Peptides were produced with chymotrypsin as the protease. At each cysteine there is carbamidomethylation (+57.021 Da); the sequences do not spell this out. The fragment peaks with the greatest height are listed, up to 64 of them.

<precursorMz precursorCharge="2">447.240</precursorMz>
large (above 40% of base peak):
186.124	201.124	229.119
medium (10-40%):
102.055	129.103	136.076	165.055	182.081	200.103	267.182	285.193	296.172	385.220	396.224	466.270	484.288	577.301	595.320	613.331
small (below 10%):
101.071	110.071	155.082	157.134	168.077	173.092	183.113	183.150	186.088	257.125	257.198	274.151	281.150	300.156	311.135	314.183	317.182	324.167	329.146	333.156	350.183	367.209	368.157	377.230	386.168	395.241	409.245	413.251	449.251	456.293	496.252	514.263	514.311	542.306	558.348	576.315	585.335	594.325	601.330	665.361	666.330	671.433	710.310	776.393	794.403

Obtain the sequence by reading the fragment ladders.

Precursor record: m/z 447.240 | charge 2+ | neutral mass 892.465 Da.

y series, C-terminal end first, starting from the mass of water plus a proton (19.018):
y1 182.081: +163.063 = Y
y2 281.150: +99.069 = V
y3 409.245: +128.095 = K
y4 466.270: +57.025 = G
y5 594.325: +128.055 = Q
y6 665.361: +71.036 = A
y7 794.403: +129.042 = E
Interval from the last y ion to the full peptide (MH+): 99.07 = V

For the b series, read from the N-terminus and start from a proton (1.007):
b2 229.119: +228.112 = perhaps D + L/I, or E + V, or M + P (order unknown)
b3 300.156: +71.037 = A
b? 613.331: +313.175 = residues not identified by this step
From the final b ion to the full peptide (MH+, water subtracted): 262.13 = perhaps V + Y (order unknown)

Assigned peptide VEAQGKVY, theoretical mass 892.465 Da.

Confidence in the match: 0.99
Ions assigned:
ion	m/z
Imm-Q	101.071
Imm-E	102.055
Imm-Y	136.076
y1	182.081
internal-QG	186.088
internal-GK	186.124
internal-AQ	200.103
a2	201.124
b2	229.119
internal-AQG	257.125
y2	281.150
internal-GKV	285.193
b3	300.156
internal-EAQ-H2O	311.135
internal-QGK	314.183
internal-EAQ	329.146
internal-AQGK	385.220
internal-EAQG	386.168
y3	409.245
internal-QGKV	413.251
y4	466.270
y5-NH3	577.301
a6	585.335
y5	594.325
b6-H2O	595.320
b6	613.331
y6	665.361
y7-H2O	776.393
y7	794.403